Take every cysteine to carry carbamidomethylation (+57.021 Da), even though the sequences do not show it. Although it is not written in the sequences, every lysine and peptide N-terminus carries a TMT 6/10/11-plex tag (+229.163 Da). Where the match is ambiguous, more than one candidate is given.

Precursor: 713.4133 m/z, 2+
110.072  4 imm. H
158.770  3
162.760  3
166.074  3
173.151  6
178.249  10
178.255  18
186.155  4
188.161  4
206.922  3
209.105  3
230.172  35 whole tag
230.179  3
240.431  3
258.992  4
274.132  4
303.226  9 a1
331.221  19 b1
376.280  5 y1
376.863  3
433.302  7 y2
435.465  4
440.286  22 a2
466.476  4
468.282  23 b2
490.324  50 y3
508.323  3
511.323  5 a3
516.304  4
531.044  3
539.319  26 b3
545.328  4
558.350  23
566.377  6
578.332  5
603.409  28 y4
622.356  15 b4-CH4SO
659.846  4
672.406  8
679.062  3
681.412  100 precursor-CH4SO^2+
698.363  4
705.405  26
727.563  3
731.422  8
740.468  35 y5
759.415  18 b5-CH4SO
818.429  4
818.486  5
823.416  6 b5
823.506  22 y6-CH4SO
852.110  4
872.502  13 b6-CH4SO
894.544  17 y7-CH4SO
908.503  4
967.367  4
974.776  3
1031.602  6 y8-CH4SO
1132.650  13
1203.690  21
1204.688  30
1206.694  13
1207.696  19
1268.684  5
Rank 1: THAM(ox)HIGGK
ID confidence: very high, 99%
Chemical formula: C56[13C]8H106N16[15N]2O16S; Matched intensity: 60%; Protein match: UPF0173 metal-dependent hydrolase DSY1309 (DSY1309, Q24XZ4); Protein's organism: Desulfitobacterium hafniense

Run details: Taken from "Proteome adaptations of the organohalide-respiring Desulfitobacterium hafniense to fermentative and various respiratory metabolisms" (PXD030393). This sample is of Desulfitobacterium hafniense DCB-2 origin. Recorded for this sample: strain: DCB-2; material: cells; extract: OFF-Gel peptide fraction; fraction: 12. Digestion was done with trypsin. Fragmentation: HCD; instrument: Orbitrap Fusion Lumos.